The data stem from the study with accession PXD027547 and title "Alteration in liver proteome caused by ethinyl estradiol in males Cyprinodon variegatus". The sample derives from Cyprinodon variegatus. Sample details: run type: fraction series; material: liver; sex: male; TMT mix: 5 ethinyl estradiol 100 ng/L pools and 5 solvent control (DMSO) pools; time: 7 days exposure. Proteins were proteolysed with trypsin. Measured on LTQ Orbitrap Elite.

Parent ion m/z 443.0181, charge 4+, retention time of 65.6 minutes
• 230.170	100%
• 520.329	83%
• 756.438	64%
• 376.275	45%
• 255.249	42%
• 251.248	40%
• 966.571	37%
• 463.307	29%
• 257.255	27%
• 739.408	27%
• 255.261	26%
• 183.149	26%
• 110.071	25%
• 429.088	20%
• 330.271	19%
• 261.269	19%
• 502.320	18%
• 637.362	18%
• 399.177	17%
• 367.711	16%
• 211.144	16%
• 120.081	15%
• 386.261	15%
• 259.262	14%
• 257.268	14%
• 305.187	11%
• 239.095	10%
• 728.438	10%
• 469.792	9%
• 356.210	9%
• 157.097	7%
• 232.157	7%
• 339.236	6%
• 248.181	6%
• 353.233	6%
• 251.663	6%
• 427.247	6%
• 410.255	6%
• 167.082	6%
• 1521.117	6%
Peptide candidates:
1. FNHK(+229.16)PLPSVGSK(+229.16): near certain, 99%
Modifications: a TMT 6/10/11-plex tag on K4 and a TMT 6/10/11-plex tag on K12
Precursor mass error: +1.8 ppm
Share of listed intensity explained: 61%
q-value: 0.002
Source protein: Saccharopine dehydrogenase-like oxidoreductase (A0A3Q2GFU3)
Organism: Cyprinodon variegatus
What each peak is:
• 230.170	100% cleaved tag
• 520.329	83% y3
• 756.438	64% b4
• 376.275	45% y1
• 255.249	42% ?
• 251.248	40% ?
• 966.571	37% b6
• 463.307	29% y2
• 257.255	27% ?
• 739.408	27% b4-NH3
• 255.261	26% ?
• 183.149	26% int. PL-CO
• 110.071	25% imm H
• 429.088	20% ?
• 330.271	19% ?
• 261.269	19% ?
• 502.320	18% y3-H2O
• 637.362	18% ?
• 399.177	17% b3
• 367.711	16% ?
• 211.144	16% int. PL
• 120.081	15% imm F
• 386.261	15% ?
• 259.262	14% ?
• 257.268	14% ?
• 305.187	11% ?
• 239.095	10% ?
• 728.438	10% a4
• 469.792	9% ?
• 356.210	9% ?
• 157.097	7% int. VG
• 232.157	7% y2++
• 339.236	6% ?
• 248.181	6% ?
• 353.233	6% ?
• 251.663	6% y3-H2O++
• 427.247	6% b5++
• 410.255	6% ?
• 167.082	6% ?
• 1521.117	6% ?